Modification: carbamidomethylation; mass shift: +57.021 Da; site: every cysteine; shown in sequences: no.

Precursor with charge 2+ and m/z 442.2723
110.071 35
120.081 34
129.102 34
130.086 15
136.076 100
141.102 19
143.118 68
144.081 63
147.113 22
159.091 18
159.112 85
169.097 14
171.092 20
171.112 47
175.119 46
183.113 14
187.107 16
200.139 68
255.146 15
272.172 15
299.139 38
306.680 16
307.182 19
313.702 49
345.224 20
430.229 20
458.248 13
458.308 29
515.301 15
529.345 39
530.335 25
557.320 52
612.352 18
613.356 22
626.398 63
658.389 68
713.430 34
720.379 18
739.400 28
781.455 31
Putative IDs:
- GLSPALGLR | 99%
Mods: none; Error: +1.5 ppm; Explained intensity: 29%; Cleavages seen: 6 of 8
Annotated peaks: y1 at 175.119, y3 at 345.224, y4 at 458.308, y5 at 529.345, y6 at 626.398, y6^2 at 313.702, y7 at 713.430, b2 at 171.112, a2 at 143.118

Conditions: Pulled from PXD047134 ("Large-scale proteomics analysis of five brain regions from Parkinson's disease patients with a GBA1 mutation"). Organism: Homo sapiens. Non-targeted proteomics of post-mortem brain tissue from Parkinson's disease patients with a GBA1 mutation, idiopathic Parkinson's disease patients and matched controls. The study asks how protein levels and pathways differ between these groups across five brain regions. Experimental condition: material: brain tissue; clinical group: idiopathic Parkinson's disease. The digestion used trypsin. How were the spectra acquired? On Q Exactive HF, using HCD.